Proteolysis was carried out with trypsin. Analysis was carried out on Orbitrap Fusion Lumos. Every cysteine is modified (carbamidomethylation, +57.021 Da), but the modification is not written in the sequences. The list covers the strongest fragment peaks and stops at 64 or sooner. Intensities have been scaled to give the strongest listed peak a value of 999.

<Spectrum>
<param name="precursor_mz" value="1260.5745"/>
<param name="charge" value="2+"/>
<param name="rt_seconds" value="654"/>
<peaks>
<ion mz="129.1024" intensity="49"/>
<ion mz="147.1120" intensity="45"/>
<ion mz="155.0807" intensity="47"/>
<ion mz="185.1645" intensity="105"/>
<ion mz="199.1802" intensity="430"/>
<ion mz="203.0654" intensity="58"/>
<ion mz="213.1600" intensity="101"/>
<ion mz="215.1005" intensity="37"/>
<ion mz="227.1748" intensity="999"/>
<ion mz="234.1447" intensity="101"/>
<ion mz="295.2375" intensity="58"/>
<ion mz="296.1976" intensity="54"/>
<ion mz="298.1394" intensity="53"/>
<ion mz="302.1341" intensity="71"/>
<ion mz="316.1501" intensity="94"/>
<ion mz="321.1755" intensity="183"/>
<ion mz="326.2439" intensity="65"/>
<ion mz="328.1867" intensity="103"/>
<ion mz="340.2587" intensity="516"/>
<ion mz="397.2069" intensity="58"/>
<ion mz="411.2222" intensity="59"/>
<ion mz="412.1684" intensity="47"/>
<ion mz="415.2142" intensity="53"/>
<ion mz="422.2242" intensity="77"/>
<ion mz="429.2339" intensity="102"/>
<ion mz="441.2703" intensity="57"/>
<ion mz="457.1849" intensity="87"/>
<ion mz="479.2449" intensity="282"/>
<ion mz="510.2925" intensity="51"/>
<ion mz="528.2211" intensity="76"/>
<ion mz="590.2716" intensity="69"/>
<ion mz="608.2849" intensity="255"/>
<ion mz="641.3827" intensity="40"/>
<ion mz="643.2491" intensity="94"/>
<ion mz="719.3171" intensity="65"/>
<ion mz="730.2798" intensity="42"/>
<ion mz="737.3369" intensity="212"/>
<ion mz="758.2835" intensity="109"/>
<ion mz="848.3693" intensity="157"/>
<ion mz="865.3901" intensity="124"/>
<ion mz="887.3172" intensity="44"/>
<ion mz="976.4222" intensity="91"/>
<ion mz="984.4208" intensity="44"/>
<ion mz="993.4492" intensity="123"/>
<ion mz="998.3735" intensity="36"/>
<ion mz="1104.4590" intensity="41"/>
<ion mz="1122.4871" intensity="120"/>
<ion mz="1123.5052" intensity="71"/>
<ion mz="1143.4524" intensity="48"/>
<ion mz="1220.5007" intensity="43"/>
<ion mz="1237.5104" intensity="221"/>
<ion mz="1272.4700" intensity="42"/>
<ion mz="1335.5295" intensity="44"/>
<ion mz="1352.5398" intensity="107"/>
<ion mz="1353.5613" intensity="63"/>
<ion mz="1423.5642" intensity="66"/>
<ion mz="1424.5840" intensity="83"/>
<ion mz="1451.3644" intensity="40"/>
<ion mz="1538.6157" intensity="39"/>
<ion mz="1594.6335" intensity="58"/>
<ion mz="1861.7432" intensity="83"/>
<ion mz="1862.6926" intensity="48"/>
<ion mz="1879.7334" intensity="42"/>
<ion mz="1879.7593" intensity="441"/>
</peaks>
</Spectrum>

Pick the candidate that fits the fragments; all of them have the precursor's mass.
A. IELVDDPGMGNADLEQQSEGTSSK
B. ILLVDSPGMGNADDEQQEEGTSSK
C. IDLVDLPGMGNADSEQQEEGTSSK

It's B: ILLVDSPGMGNADDEQQEEGTSSK.

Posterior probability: 99%
Peaks accounted for: 147.1120 [y1 +K]; 234.1447 [y2 +S]; 321.1755 [y3 +S]; 422.2242 [y4 +T]; 479.2449 [y5 +G]; 608.2849 [y6 +E]; 737.3369 [y7 +E]; 865.3901 [y8 +Q]; 993.4492 [y9 +Q]; 1122.4871 [y10 +E]; 1237.5104 [y11 +D]; 1352.5398 [y12 +D]; 1423.5642 [y13 +A]; 1594.6335 [y15 +GN]; 1879.7593 [y18 +PGM]; 227.1748 [b2 +IL]; 340.2587 [b3 +L]; 641.3827 [b6 +VDS]; 129.1024 [y1-H2O]; 590.2716 [y6-H2O]; 719.3171 [y7-H2O]; 848.3693 [y8-NH3]; 976.4222 [y9-NH3]; 1220.5007 [y11-NH3]; 1335.5295 [y12-NH3]; 1861.7432 [y18-H2O]; 199.1802 [a2]; 155.0807 [internal PG]; 185.1645 [internal LV-CO]; 203.0654 [internal DS]; 213.1600 [internal LV]; 215.1005 [internal VD]; 302.1341 [internal VDS]; 326.2439 [internal LLV]; 328.1867 [internal LVD]; 415.2142 [internal LVDS]; 441.2703 [internal LLVD]; 457.1849 [internal PGMGN]; 528.2211 [internal PGMGNA]